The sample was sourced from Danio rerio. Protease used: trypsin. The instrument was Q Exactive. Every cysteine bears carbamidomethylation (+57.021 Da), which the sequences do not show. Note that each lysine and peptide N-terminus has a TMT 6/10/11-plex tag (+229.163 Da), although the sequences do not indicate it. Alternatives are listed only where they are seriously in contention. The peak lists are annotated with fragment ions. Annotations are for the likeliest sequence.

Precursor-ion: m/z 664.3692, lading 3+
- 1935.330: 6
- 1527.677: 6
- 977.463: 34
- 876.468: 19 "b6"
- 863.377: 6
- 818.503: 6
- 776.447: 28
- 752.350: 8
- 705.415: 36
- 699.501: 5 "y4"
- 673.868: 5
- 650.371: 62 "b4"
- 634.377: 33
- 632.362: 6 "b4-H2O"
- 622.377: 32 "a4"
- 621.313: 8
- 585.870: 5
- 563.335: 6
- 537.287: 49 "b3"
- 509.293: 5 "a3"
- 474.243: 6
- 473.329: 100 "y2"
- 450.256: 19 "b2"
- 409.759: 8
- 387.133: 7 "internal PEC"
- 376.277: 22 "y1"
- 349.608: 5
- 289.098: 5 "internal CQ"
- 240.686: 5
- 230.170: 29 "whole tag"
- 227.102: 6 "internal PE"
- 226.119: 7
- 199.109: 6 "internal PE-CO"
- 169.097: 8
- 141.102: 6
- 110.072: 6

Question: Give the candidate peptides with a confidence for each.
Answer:
* GYSIPECQQLLPK, probability 99%

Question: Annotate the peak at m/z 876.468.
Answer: The ion b6 accounts for m/z 876.468: the first 6 residues (GYSIPE), charge 1+.

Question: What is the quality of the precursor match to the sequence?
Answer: The calculated m/z comes out at 664.3727, for an error of -5.3 ppm.